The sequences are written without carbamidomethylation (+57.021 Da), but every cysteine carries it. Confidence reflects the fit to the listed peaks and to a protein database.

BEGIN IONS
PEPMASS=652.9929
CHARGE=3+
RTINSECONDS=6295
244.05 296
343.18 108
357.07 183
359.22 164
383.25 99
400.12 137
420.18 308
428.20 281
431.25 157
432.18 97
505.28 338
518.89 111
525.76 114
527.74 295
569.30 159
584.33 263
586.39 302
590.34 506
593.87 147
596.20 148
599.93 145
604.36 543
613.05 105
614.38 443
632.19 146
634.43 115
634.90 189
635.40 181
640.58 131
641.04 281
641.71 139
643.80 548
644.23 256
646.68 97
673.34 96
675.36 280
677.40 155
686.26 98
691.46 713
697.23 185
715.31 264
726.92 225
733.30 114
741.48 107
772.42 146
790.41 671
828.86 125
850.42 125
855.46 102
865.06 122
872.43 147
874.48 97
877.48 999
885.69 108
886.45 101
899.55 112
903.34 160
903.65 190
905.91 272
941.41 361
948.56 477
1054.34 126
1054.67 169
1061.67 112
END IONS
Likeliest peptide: VGTPEEAQEILDAVQETK (prob. 90%)
Calculated mass: 1955.9688 Da
Error: -6.1 ppm
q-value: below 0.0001
Fragment annotation: {"y4": 505.28, "y5": 604.36, "y6": 675.36, "y7": 790.41, "y12^2+": 673.34, "y15^2+": 850.42, "b9": 941.41, "b10^2+": 527.74, "b11^2+": 584.33, "b13^2+": 677.40, "b14^2+": 726.92, "b16^2+": 855.46, "b17^2+": 905.91, "y3-18": 359.22, "y7-18": 772.42, "b10-18^2+": 518.89}

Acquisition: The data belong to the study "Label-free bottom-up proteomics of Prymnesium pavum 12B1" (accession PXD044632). The sample was sourced from Prymnesium parvum. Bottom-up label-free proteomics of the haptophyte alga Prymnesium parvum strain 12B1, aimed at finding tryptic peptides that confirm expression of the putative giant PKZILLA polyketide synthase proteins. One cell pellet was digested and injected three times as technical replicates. Sample details: strain: 12B1; material: lyophilized cell pellet; extract: tryptic peptides (urea/SDS lysate). Proteins were subjected to digestion with trypsin. Tandem mass spectra were obtained on Orbitrap Fusion by means of CID fragmentation. Fragment m/z values are accurate only to about 0.5.